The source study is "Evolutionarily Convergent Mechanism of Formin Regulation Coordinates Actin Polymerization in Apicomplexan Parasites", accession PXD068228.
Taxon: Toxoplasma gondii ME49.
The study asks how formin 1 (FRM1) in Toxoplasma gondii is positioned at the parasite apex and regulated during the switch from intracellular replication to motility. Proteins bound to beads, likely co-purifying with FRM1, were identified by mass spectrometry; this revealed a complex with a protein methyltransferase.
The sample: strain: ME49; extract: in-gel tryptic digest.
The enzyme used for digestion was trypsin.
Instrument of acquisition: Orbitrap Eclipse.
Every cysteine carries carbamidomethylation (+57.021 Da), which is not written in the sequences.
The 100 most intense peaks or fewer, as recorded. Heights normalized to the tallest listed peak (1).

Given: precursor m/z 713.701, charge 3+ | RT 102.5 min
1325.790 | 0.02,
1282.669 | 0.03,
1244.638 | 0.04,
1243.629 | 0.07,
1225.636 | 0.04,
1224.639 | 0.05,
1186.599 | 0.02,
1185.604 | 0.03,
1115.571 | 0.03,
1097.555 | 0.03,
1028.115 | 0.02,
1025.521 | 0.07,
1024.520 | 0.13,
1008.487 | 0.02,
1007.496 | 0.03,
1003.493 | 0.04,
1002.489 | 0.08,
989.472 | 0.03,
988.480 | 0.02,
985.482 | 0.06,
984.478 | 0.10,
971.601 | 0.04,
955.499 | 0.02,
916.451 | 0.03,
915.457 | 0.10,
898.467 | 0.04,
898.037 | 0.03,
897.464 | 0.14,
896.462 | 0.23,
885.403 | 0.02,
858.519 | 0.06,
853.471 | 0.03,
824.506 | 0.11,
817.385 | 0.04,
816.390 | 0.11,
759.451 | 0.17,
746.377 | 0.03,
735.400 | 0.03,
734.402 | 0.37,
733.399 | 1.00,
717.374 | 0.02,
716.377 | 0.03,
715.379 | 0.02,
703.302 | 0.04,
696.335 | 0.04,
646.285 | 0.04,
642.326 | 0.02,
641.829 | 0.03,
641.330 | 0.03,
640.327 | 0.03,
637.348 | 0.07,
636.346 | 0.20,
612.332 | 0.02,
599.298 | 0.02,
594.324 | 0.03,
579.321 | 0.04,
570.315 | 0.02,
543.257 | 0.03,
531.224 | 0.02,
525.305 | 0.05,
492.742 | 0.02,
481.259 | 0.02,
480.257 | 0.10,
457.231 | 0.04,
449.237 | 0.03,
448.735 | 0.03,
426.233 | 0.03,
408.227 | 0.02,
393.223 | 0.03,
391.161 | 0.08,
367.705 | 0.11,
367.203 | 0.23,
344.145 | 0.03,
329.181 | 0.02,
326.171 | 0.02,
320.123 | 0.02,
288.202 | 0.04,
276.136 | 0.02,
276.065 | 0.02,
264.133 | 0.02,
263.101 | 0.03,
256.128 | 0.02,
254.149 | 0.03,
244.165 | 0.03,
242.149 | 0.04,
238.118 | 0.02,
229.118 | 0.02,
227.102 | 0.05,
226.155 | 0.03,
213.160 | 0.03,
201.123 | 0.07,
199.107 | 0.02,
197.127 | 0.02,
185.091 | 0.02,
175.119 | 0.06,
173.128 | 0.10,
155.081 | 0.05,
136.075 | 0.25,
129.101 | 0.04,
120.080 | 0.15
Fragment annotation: 120.080 = imm(F), 136.075 = imm(Y), 155.081 = internal PG, 173.128 = internal SL-CO, 175.119 = y1, 185.091 = internal PS, 201.123 = internal SL, 213.160 = internal LV, 238.118 = internal PSA-H2O, 242.149 = internal LQ, 254.149 = internal PGV, 256.128 = internal PSA, 263.101 = internal FD, 276.136 = b3, 320.123 = internal GFD, 329.181 = internal SLQ, 367.203 = y7²⁺, 367.705 = y7²⁺ isotope, 391.161 = b4, 393.223 = y3, 426.233 = internal PSAGL, 448.735 = y8²⁺, 449.237 = y8²⁺ isotope, 480.257 = y4, 481.259 = y4 isotope, 525.305 = internal PSAGLV, 579.321 = y5, 636.346 = y6, 637.348 = y6 isotope, 646.285 = b7, 703.302 = b8, 716.377 = y7-NH3, 717.374 = y7-NH3 isotope, 733.399 = y7, 734.402 = y7 isotope, 735.400 = y7 2nd isotope, 816.390 = b9, 896.462 = y8, 897.464 = y8 isotope, 898.467 = y8 2nd isotope, 915.457 = b10, 984.478 = b11-H2O, 985.482 = b11-H2O isotope, 1002.489 = b11, 1003.493 = b11 isotope, 1007.496 = y9-NH3, 1024.520 = y9, 1025.521 = y9 isotope, 1097.555 = b12-H2O, 1115.571 = b12, 1224.639 = y11, 1225.636 = y11 isotope, 1243.629 = b13, 1244.638 = b13 isotope
Peptide call: AGFDPSAGLVSLQYPGVSAFR
Certainty: 99%
Competing matches: -
Modified residues: none
Chemical formula: C98H147N25O29
Calculated monoisotopic mass: 2138.0797 Da
Share of listed intensity explained: 76%
Bond coverage: 15 of 20
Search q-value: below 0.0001
Neutral mass: 2138.081 Da